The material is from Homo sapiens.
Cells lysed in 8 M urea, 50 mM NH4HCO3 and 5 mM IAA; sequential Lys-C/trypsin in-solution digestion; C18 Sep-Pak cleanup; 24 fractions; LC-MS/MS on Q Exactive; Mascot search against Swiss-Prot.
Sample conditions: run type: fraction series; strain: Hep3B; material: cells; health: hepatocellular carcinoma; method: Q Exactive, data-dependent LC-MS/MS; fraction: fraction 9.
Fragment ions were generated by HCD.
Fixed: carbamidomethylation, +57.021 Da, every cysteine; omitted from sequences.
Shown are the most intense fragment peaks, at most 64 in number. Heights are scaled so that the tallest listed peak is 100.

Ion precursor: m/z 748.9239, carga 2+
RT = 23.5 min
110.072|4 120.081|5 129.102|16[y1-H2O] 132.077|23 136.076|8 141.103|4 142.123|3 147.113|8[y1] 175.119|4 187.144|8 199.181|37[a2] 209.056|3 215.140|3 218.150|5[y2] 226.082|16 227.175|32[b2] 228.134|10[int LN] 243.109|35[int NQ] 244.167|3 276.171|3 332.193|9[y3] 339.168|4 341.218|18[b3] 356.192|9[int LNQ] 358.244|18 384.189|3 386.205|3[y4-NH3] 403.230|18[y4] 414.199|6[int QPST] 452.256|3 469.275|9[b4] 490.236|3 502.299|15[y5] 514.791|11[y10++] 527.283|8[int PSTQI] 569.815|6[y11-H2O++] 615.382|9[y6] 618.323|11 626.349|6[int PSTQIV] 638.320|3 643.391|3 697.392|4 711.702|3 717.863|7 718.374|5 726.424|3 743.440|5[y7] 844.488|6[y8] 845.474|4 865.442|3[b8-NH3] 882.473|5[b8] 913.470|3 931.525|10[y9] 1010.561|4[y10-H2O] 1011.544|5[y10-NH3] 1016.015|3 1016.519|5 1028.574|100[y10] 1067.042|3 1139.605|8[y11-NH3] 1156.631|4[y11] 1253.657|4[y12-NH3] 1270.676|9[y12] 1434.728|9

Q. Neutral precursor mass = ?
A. 1495.833 Da, found by subtracting 1.00728 from the m/z and multiplying the difference by 2.

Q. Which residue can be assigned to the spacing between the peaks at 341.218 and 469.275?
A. The step is 128.057; glutamine (Q) has residue mass 128.059 and matches it.

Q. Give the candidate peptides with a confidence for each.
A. ILNQPSTQIVANAK - secure

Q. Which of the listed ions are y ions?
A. y1, y2, y3, y4, y5, y6, y7, y8, y9, y10, y11 and y12.

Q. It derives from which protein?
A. Perilipin-2 (PLIN2, Q99541), residues 96 to 109.